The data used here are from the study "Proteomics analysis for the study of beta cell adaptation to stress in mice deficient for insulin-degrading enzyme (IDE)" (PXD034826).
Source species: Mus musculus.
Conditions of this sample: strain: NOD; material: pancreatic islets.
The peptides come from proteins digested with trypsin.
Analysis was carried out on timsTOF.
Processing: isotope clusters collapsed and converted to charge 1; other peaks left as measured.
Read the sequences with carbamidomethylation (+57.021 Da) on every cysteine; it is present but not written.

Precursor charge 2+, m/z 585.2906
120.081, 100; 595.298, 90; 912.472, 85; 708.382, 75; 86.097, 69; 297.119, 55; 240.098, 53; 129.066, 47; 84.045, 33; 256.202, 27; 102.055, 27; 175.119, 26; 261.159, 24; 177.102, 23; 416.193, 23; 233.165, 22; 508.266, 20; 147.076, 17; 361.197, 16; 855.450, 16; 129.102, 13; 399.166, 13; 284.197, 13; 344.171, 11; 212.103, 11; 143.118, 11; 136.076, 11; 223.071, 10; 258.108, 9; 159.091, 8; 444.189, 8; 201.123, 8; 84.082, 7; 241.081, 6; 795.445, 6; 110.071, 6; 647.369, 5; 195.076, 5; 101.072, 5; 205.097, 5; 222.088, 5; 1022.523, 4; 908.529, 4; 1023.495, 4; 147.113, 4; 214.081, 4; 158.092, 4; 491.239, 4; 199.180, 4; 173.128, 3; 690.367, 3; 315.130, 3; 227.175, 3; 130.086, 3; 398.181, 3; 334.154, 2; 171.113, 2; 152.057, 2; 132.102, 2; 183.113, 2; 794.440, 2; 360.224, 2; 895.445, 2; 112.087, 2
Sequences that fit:
1. EQGFLSFWR, probability 0.99
Modified residues: none | Chemical formula: C56H76N14O14 | Mass error: +0.1 ppm | Matched intensity: 76% | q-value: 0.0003 | Protein: ADP/ATP translocase 1 (Slc25a4, P48962) | Protein positions: 64-72
Peak annotations:
- 175.119: y1
- 361.197: y2
- 508.266: y3
- 595.298: y4
- 708.382: y5
- 855.450: y6
- 912.472: y7
- 258.108: b2
- 315.130: b3
- 158.092: y1-NH3
- 344.171: y2-NH3
- 491.239: y3-NH3
- 690.367: y5-H2O
- 895.445: y7-NH3
- 1022.523: y8-H2O
- 1023.495: y8-NH3
- 240.098: b2-H2O
- 241.081: b2-NH3
- 297.119: b3-H2O
- 444.189: b4-H2O
- 102.055: a1
- 173.128: internal LS-CO
- 177.102: internal GF-CO
- 183.113: internal LS-H2O
- 201.123: internal LS
- 205.097: internal GF
- 233.165: internal FL-CO
- 261.159: internal FL
- 334.154: internal FW
- 84.045: E-H2O immonium
- 86.097: L/I immonium
- 101.072: Q immonium
- 112.087: R-NH3 immonium
- 120.081: F immonium
- 159.091: W immonium